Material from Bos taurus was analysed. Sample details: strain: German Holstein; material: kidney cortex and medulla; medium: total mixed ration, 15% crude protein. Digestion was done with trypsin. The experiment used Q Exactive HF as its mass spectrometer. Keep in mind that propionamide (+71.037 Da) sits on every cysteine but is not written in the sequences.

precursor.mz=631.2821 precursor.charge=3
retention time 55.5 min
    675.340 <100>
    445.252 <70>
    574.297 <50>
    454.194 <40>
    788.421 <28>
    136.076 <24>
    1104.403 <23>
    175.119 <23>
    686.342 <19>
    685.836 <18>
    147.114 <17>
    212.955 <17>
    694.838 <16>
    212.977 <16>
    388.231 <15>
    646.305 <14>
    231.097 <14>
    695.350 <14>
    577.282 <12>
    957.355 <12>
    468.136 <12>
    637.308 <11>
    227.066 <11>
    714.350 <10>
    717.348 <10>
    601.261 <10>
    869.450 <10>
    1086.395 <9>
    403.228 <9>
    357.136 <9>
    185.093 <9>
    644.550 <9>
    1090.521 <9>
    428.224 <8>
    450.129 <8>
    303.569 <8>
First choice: EDGSDPPSGDFLTEGGGVR
Match probability: 99%
Also possible: none in contention
Precursor mass error: +0.7 ppm | Matched intensity: 74% | Bonds covered: 9 of 18 | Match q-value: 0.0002 | Observed mass: 1890.824 Da | Cleavage: one end was not made by the enzyme
Interpreted peaks: y1 at 175.119, int PS at 185.093, b2-H2O at 227.066, int TE at 231.097, y4 at 388.231, y5-NH3 at 428.224, y5 at 445.252, int PPSGD at 454.194, y6 at 574.297, int PPSGDF at 601.261, y13-H2O++ at 637.308, y13++ at 646.305, y7 at 675.340, y14-H2O++ at 685.836, y14-NH3++ at 686.342, y14++ at 694.838, y8 at 788.421, b10 at 957.355, b11-H2O at 1086.395, y11-NH3 at 1090.521, b11 at 1104.403